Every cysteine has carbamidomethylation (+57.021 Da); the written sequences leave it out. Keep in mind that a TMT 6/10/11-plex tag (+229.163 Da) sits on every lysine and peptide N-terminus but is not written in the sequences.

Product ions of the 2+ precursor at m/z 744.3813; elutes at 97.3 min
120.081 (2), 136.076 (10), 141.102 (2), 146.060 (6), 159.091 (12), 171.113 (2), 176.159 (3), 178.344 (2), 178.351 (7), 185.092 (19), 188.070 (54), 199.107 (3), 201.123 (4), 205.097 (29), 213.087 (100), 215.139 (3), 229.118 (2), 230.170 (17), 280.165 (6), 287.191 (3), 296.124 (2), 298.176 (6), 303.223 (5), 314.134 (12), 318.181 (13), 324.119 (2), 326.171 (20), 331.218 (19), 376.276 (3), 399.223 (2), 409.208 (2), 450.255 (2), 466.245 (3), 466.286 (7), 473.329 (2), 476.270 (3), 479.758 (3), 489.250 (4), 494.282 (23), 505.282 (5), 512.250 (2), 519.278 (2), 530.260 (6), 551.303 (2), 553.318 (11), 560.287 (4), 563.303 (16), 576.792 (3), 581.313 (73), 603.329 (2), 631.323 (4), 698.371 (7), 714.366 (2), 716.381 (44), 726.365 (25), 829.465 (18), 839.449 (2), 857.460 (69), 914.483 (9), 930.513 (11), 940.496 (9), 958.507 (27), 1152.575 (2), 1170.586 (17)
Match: TYSYLTPDLW [99%]
Mods: only the fixed ones; Formula: C69[13C]4H103N12[15N]O20; Calculated mass: 1486.7547 Da; Mass error: -4.5 ppm; Share of listed intensity explained: 75%; Bond coverage: 7 of 9; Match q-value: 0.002
Annotation: Y immonium (136.076); W immonium (159.091); internal-TP-CO (171.113); internal-PD-CO (185.092); internal-TP (199.107); internal-DL-CO (201.123); y1 (205.097); internal-PD (213.087); internal-LT (215.139); internal-DL (229.118); intact tag (230.170); internal-TPD-H2O (296.124); a1 (303.223); internal-TPD (314.134); y2 (318.181); internal-PDL (326.171); b1 (331.218); a2 (466.286); b2-H2O (476.270); b2 (494.282); y4-H2O (512.250); y4 (530.260); a3 (553.318); b3-H2O (563.303); b3 (581.313); b4-H2O (726.365); a5 (829.465); b5-H2O (839.449); b5 (857.460); a6 (930.513); b6-H2O (940.496); b6 (958.507); b8-H2O (1152.575); b8 (1170.586)

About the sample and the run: Species in the dataset: Homo sapiens and Mus musculus. Experimental condition: material: patient-derived xenograft tumor; clinical group: ER-positive breast cancer; fraction: 05. The digestion used trypsin. The instrument was LTQ Orbitrap, and the fragmentation method was HCD.